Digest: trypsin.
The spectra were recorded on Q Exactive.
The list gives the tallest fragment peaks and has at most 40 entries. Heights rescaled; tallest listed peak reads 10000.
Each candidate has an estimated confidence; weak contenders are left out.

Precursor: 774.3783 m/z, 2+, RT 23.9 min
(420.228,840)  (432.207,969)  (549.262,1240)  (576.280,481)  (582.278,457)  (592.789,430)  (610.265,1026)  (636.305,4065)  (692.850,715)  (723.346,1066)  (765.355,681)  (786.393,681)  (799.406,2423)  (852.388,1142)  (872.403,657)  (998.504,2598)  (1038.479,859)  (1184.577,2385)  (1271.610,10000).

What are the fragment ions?
y11 = 1271.610, y11²⁺ = 636.305, y8 = 998.504, y6 = 799.406, y10 = 1184.577, y4 = 549.262, y3 = 420.228, y12²⁺ = 692.850, y10²⁺ = 592.789

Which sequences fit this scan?
1) YLSGEAQHIEWSK, probability 99%

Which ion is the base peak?
m/z 1271.610 = y11; the last 11 residues (SGEAQHIEWSK), charge 1+.

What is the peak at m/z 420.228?
The peak at m/z 420.228 is the ion y3, which here means the last 3 residues (WSK), charge 1+.

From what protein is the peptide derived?
UTP--glucose-1-phosphate uridylyltransferase 1 (UGP1, P57751), residues 37 to 49; it is shared, with other genes numbering 4.